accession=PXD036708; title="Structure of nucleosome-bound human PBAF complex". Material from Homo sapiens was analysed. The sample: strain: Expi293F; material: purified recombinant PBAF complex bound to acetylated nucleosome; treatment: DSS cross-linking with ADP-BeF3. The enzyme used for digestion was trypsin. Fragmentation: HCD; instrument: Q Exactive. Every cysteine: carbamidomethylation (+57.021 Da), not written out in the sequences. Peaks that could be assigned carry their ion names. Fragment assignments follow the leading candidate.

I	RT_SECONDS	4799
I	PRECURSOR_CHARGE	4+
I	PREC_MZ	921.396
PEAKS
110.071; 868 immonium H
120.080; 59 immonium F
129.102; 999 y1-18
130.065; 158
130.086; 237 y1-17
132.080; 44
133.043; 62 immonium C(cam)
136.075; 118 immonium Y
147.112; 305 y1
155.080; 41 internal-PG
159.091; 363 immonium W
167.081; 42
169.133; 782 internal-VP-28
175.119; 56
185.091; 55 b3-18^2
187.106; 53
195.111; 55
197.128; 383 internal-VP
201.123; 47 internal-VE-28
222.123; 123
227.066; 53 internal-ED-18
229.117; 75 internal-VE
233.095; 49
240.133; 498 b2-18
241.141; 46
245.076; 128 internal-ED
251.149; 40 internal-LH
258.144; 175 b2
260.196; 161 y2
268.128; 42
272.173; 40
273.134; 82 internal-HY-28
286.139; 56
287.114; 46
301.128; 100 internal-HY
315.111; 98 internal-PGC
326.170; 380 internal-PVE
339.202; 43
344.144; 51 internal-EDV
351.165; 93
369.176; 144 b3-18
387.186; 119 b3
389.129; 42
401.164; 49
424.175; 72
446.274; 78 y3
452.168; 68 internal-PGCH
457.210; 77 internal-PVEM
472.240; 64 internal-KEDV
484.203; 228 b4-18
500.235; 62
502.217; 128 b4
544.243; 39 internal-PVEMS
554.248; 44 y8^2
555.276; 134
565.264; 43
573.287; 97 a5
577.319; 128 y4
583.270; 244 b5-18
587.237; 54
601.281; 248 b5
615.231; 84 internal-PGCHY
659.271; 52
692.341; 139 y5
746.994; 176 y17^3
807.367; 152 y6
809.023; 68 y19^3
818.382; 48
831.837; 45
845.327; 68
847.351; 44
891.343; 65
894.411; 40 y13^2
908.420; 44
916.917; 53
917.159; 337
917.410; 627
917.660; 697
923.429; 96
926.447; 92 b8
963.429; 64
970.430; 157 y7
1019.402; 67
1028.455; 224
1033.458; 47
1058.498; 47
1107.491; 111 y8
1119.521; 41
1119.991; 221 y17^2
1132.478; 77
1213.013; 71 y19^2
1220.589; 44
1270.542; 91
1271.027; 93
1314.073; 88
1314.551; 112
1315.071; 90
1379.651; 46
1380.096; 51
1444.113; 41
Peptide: EKEDVPVEMSNGEPGCHYFEQLHYN(deam)DMWLK (prob. 99%)
Elemental formula: C162H232N40O53S3
Calculated monoisotopic mass: 3681.5851 Da
Backbone bonds with an ion: 16 of 29
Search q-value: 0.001
Protein match: Protein polybromo-1 (PBRM1, Q86U86)
Order taken from the database: E1-K2, P6-E8, M9-N11, G12-E13, P14-H17, Y18-L22